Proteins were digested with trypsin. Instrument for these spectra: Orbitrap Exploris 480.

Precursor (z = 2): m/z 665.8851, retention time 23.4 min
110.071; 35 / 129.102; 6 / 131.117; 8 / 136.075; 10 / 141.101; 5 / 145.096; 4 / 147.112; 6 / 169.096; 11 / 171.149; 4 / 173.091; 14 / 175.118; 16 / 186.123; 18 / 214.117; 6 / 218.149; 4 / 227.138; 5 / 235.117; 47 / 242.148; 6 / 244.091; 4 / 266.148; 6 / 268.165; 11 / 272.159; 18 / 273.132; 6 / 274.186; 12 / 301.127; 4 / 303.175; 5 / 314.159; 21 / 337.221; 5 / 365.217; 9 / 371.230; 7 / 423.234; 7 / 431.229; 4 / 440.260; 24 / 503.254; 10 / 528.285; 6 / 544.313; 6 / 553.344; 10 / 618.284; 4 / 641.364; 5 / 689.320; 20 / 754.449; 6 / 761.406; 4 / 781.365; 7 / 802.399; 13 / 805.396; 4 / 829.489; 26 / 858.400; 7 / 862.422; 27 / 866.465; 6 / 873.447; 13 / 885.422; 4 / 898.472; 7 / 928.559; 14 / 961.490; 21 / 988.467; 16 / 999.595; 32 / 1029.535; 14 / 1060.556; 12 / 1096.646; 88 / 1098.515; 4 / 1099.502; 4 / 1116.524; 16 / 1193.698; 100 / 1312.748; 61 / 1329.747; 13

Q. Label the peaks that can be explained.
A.
y1+ +R	175.118
y4+ +PPA	440.260
y5+ +L	553.344
y7+ +YL	829.489
y8+ +V	928.559
y9+ +A	999.595
y10+ +P	1096.646
y11+ +P	1193.698
b2+ +HP	235.117
y4-NH3+	423.234
b3-H2O+	314.159
int PA-CO	141.101
int PA	169.096
int PPA	266.148
int PAV	268.165
int PPAV	365.217
int PAVY	431.229
int PAVYL	544.313
int PPAVYL	641.364
imm. H	110.071
imm. Y	136.075

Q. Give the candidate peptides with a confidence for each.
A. {"HPPAVYLLPPAR": 0.99}
Probably co-isolated: TAVVVGTVTDDVR/2 at m/z 666.36, with b2+ 173.091, b3+ 272.159, y2+ 274.186, b4+ 371.230, y7+ 805.396, y8+ 862.422, y9+ 961.490, y10+ 1060.556